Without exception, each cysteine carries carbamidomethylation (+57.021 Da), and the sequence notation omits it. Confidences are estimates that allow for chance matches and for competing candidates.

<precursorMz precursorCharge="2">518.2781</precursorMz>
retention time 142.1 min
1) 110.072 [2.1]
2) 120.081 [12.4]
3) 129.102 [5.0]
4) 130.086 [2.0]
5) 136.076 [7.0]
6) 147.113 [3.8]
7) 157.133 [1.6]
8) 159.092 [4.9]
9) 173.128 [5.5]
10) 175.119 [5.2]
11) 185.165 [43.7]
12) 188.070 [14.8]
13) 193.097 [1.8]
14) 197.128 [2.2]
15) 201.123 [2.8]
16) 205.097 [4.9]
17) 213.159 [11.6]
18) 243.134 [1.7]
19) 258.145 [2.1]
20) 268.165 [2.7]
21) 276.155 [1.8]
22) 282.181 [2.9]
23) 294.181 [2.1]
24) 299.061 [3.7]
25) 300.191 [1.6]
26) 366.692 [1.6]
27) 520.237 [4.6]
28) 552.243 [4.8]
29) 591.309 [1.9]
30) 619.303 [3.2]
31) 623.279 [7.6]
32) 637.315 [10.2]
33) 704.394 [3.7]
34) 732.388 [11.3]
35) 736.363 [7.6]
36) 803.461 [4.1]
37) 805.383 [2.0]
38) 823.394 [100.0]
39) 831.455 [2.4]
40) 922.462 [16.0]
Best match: IVSLAPEVW and a sodium ion in place of a proton (+21.982 Da), position not fixed by the fragments - strong, 90%
Ions assigned:
y7 823.394
a2 185.165
y8 922.462
b2 213.159
b7 732.388
y6 736.363
y5 623.279
int SL-CO 173.128
y1 205.097
immonium W 159.092
y4 552.243
a8 803.461
a7 704.394
b3-H2O 282.181
int SL 201.123
b8 831.455
y7-H2O 805.383
b3 300.191

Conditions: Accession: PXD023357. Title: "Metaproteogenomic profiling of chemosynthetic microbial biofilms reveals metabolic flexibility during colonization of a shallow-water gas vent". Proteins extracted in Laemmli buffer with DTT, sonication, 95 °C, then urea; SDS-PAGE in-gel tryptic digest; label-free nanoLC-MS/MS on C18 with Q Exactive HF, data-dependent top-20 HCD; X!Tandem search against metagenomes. Experimental condition: organism: microbial mat metagenome (Epsilon- and Gammaproteobacteria); material: filamentous microbial biofilm; setting: shallow-water marine gas vent, about 3 m depth; extract: total protein, Laemmli buffer and urea, in-gel trypsin digest; method: label-free nanoLC-MS/MS, C18, Q Exactive HF, data-dependent acquisition. The digestion used trypsin.